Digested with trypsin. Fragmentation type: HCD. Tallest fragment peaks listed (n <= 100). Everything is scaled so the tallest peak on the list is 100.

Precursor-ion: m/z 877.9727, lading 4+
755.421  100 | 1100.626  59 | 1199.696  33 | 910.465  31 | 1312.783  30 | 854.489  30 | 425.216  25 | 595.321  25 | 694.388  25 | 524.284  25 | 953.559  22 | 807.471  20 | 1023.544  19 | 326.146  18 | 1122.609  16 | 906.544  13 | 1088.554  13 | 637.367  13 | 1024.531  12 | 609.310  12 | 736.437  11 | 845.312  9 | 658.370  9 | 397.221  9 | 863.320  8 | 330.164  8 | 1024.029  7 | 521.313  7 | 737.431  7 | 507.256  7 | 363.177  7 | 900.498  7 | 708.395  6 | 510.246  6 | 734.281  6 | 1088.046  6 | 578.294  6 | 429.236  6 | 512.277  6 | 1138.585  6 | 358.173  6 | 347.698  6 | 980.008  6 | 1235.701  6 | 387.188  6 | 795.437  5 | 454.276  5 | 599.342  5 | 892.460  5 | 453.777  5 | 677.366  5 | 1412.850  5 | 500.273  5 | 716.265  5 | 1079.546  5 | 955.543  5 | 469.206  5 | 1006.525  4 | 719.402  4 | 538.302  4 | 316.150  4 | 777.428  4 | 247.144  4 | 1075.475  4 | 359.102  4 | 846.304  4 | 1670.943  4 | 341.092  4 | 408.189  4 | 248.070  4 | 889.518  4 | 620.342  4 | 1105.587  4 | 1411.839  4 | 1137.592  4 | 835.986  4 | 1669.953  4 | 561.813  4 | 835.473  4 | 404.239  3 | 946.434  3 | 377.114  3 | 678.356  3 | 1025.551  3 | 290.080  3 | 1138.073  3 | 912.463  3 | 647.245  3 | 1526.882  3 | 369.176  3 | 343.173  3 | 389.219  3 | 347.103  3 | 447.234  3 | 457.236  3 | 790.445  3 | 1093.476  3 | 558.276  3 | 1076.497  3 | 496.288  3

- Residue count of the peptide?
  The peptide has 32 residues.

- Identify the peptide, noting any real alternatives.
  - VLPNNVVAVTDLVESC(cam)EGSNVLVFVVPHQFVK | very strong

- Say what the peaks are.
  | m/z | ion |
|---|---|
| 521.313 | y4 |
| 658.370 | y5 |
| 755.421 | y6 |
| 854.489 | y7 |
| 953.559 | y8 |
| 1100.626 | y9 |
| 1199.696 | y10 |
| 1312.783 | y11 |
| 1411.839 | y12 |
| 1669.953 | y15 |
| 835.473 | y15++ |
| 980.008 | y17++ |
| 1023.544 | y18++ |
| 1088.046 | y19++ |
| 1137.592 | y20++ |
| 538.302 | b5 |
| 637.367 | b6 |
| 736.437 | b7 |
| 807.471 | b8 |
| 906.544 | b9 |
| 1122.609 | b11 |
| 1235.701 | b12 |
| 1079.546 | y19-NH3++ |
| 620.342 | b6-NH3 |
| 719.402 | b7-NH3 |
| 790.445 | b8-NH3 |
| 889.518 | b9-NH3 |
| 1105.587 | b11-NH3 |
| 247.144 | internal VF |
| 248.070 | internal SC(cam) |
| 290.080 | internal C(cam)E |
| 316.150 | internal VTD |
| 326.146 | internal PNN |
| 330.164 | internal TDL |
| 347.103 | internal C(cam)EG |
| 358.173 | internal GSNV |
| 359.102 | internal ESC(cam)-H2O |
| 363.177 | internal PHQ |
| 377.114 | internal ESC(cam) |
| 387.188 | internal AVTD |
| 425.216 | internal PNNV |
| 429.236 | internal VTDL |
| 510.246 | internal PHQF |
| 524.284 | internal PNNVV |
| 595.321 | internal PNNVVA |
| 1088.554 | y19++ iso1 |
| 1412.850 | y12 iso1 |
| 1670.943 | y15 iso1 |